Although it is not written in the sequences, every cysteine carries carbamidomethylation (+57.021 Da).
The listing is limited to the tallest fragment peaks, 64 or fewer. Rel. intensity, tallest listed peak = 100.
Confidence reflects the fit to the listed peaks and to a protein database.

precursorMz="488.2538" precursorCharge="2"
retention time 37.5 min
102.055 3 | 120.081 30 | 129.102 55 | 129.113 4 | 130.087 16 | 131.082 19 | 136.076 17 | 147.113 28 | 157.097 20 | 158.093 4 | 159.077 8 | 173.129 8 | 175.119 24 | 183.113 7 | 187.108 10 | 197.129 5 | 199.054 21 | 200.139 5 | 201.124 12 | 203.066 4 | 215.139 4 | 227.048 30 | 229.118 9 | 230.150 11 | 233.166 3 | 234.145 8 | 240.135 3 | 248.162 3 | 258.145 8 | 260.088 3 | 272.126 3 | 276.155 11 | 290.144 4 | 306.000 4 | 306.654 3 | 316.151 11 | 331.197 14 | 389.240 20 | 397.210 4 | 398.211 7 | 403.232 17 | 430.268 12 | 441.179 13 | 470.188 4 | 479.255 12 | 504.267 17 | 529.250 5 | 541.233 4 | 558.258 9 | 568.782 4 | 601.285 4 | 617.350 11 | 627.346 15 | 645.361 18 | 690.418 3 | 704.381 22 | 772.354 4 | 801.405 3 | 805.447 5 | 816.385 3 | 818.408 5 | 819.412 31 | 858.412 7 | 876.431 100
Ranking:
- VGDSLDLEK, almost certain
PTMs: none | Monoisotopic mass: 974.4920 Da | Error: +1.0 ppm | Cleavages seen: 8 of 8 | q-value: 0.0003 | Protein match: Transcription-repair-coupling factor (mfd, Q181A0) | Location: 144-152 | Organism: Clostridioides difficile | Measured neutral mass: 974.493 Da | Residues the ladder does not order: none
Fragment ions:
y1 +K	147.113
y2 +E	276.155
y3 +L	389.240
y4 +D	504.267
y5 +L	617.350
y6 +S	704.381
y7 +D	819.412
y8 +G	876.431
b2 +VG	157.097
b3 +D	272.126
y1-NH3	130.087
y2-H2O	258.145
y7-H2O	801.405
y8-H2O	858.412
a2	129.102
prec-H2O^2	479.255
internal SL-CO	173.129
internal SL-H2O	183.113
internal SL	201.124
internal DS	203.066
internal LD	229.118
internal GDS	260.088
internal DSL	316.151
immonium E	102.055

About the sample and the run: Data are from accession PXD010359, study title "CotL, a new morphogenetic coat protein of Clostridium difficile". The sample was taken from Clostridioides difficile 630. Conditions of this sample: strain: 630; material: spores; extract: total spore proteins, urea 8 M. Proteins were proteolysed with trypsin. The instrument was Q Exactive HF, and the fragmentation method was HCD.